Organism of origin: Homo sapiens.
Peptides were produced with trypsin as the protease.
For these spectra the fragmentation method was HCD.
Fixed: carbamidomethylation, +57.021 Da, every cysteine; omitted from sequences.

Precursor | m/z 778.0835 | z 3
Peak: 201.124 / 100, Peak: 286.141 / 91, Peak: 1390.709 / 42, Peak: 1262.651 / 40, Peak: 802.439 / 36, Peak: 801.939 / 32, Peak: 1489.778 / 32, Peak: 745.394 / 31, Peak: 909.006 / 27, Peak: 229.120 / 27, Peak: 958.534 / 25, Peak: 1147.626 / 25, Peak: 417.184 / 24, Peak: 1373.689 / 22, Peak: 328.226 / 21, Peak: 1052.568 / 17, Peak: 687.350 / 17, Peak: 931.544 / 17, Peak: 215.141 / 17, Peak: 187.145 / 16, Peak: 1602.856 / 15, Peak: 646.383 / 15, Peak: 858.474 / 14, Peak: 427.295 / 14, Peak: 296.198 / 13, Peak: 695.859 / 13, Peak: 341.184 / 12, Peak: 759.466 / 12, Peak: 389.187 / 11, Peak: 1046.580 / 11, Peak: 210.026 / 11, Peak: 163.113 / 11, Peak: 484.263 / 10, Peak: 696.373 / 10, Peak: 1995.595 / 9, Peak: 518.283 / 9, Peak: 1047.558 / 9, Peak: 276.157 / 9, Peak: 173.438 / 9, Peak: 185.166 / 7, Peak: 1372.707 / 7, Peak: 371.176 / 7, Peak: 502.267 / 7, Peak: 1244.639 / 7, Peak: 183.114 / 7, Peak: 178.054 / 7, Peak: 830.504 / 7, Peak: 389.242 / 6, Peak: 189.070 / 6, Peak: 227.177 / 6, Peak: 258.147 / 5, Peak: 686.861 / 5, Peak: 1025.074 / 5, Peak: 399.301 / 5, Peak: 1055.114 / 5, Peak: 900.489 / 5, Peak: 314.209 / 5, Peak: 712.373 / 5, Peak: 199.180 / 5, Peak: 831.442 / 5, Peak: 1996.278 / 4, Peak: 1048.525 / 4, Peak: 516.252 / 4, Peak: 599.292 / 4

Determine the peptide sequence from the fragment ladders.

Precursor m/z = 778.0835, charge = 3+, neutral mass = 2331.229 Da.

y series, reading in from the C-terminus, initial value water plus a proton (19.018):
y2 276.157: +257.139 = a gap, perhaps E + K, or R + T
y3 389.242: +113.085 = L/I
y4 518.283: +129.041 = E
y5 646.383: +128.100 = K
y6 759.466: +113.083 = L/I
y7 830.504: +71.038 = A
y8 931.544: +101.040 = T
y9 1046.580: +115.036 = D
y10 1147.626: +101.046 = T
y11 1262.651: +115.025 = D
y12 1390.709: +128.058 = Q
y13 1489.778: +99.069 = V
y14 1602.856: +113.078 = L/I
MH+ exceeds the last y ion by 729.38, corresponding to an open gap

b ladder as read from the N-terminus, with a proton (1.007) as the base:
b2 229.120: +228.113 = a gap, perhaps D + L/I, or E + V, or M + P
b3 286.141: +57.021 = G
b4 417.184: +131.043 = M
b5 516.252: +99.068 = V

b 516.252 plus y 1602.856 differs from the neutral mass plus two protons by 214.14 = a gap, perhaps L/I + T

Putting the steps together: [228.113 Da]GMV[214.14 Da]LVQDTDTALKEL[257.139 Da]. This is not a full sequence. Each L may be isoleucine.

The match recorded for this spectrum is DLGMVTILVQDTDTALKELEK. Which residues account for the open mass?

The gap of 228.113 is DL, calculated 228.111.
The gap of 214.14 is TI, calculated 214.132.
The gap of 257.139 is EK, calculated 257.138.
Its calculated mass is 2331.224 Da, and the precursor gives 2331.229.

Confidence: 0.99
Fragment matches: 276.16 y2; 389.24 y3; 518.28 y4; 646.38 y5; 759.47 y6; 830.50 y7; 931.54 y8; 1046.58 y9; 1147.63 y10; 1262.65 y11; 1390.71 y12; 695.86 y12++; 1489.78 y13; 745.39 y13++; 1602.86 y14; 801.94 y14++; 858.47 y15++; 909.01 y16++; 958.53 y17++; 1052.57 y19++; 229.12 b2; 286.14 b3; 417.18 b4; 516.25 b5; 1244.64 y11-H2O; 1372.71 y12-H2O; 1373.69 y12-NH3; 686.86 y12-H2O++; 687.35 y12-NH3++; 900.49 y16-NH3++; 599.29 b6-H2O; 712.37 b7-H2O; 201.12 a2; 258.15 a3; 389.19 a4; 187.15 int. TI-CO; 189.07 int. GM; 199.18 int. IL-CO; 215.14 int. TI; 227.18 int. IL; 296.20 int. VTI-H2O; 314.21 int. VTI; 328.23 int. TIL; 427.30 int. VTIL; 802.44 y14++ isotope